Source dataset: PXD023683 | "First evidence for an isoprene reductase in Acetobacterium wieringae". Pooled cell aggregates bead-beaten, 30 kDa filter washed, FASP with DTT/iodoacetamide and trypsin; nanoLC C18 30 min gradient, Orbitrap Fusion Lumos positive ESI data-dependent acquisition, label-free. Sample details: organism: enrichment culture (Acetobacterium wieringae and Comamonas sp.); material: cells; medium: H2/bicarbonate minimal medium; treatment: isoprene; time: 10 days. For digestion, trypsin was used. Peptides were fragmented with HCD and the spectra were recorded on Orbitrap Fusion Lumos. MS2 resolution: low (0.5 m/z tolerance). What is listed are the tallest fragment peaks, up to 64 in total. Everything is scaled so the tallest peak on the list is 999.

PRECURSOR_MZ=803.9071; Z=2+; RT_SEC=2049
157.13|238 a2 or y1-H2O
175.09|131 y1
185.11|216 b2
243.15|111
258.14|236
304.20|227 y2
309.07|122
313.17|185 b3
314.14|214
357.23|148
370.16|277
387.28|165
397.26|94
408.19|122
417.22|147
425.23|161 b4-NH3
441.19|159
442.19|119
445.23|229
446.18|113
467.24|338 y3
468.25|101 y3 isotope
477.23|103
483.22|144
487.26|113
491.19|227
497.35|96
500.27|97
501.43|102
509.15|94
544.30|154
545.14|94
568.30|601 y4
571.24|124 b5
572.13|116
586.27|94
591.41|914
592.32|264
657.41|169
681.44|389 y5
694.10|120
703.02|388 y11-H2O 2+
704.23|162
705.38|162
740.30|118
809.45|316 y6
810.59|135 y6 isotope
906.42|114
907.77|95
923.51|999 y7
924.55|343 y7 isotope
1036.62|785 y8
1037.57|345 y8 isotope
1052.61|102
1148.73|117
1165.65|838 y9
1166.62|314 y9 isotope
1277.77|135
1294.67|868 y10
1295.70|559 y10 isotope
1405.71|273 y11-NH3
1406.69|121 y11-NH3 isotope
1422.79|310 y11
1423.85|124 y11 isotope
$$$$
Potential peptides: {"ALQEELNQLTYER": "confident, 99%"}
PTMs: none
Calculated mass: 1605.7999 Da
Precursor error: -0.1 ppm
Matched intensity: 60%
Backbone bonds with an ion: 11 of 12
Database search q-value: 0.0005
Precursor neutral mass: 1605.800 Da
Order not fixed by the main ion series: A1-L2